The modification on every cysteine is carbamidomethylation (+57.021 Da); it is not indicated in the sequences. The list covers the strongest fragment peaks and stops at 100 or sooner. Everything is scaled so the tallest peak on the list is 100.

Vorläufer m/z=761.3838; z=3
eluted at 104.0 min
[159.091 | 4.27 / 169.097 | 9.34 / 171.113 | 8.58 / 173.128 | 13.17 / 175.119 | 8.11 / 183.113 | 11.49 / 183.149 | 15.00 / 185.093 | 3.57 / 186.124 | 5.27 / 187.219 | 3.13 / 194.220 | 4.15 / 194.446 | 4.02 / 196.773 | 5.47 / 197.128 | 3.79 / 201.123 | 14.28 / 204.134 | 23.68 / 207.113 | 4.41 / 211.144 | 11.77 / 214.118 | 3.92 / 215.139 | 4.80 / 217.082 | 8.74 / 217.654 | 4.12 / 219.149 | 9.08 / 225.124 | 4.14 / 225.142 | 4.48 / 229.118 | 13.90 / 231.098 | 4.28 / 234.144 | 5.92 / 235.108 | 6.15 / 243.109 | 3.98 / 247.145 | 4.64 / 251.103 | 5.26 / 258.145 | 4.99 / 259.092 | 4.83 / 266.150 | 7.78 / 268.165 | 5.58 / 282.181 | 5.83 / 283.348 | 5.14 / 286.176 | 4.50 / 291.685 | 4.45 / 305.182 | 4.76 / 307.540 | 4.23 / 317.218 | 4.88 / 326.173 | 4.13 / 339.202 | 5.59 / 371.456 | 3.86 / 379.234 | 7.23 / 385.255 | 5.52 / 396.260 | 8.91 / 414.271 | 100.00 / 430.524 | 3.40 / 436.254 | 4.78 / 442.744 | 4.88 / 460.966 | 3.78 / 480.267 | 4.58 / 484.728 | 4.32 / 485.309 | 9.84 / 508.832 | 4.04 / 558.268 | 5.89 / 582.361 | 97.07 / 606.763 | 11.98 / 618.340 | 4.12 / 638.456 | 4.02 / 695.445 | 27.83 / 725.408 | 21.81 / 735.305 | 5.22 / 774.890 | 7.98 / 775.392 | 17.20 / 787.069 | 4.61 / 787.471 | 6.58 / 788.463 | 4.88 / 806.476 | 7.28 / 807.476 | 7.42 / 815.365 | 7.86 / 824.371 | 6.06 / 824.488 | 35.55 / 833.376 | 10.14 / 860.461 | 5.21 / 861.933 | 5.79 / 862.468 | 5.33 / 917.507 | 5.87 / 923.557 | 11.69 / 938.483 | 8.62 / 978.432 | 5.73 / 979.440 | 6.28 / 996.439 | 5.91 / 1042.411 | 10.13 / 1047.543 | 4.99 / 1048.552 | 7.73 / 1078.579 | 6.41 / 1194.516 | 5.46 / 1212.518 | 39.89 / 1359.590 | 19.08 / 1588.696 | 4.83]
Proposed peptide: VAYSHSTSYTDFVELPAPLGK 99%
Modifications: none
Calculated mass: 2281.1267 Da
Matched intensity: 66%
From protein: EGF-like domain-containing protein (LOC127374539, A0A8C4H5Z3)
Protein's organism: Dicentrarchus labrax
Stretches of unproven order: V1-A2, Y3-H5, S6-S8, T10-D11, G20-K21
Fragment matches: y2 = 204.134, y3 = 317.218, y4 = 414.271, y5 = 485.309, y6 = 582.361, y6^2 = 291.685, y7 = 695.445, y8 = 824.488, y9 = 923.557, b2 = 171.113, b5 = 558.268, b8 = 833.376, b9 = 996.439, b11 = 1212.518, b11^2 = 606.763, b12 = 1359.590, y2-18 = 186.124, y4-18 = 396.260, y8-18 = 806.476, b8-18 = 815.365, b9-18 = 978.432, b11-18 = 1194.516, int. PA = 169.097, int. LP-28 = 183.149, int. VE-28 = 201.123, int. AY-28 = 207.113, int. LP = 211.144, int. TD = 217.082, int. FV-28 = 219.149, int. VE = 229.118, int. AY = 235.108, int. FV = 247.145, int. YS = 251.103, int. PAP = 266.150, int. PLG = 268.165, int. LPA = 282.181, int. APLG = 339.202, int. LPAP = 379.234, int. PAPLG = 436.254, y8-18 13C = 807.476, b9-18 13C = 979.440

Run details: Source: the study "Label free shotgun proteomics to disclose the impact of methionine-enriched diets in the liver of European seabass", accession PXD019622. The sample under study is from Dicentrarchus labrax. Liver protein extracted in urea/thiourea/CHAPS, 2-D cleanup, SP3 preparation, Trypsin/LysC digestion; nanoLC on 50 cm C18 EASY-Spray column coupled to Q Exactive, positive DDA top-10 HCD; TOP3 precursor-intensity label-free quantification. Experimental condition: material: liver; time: 85 days of feeding. Digest: trypsin. Run on Q Exactive.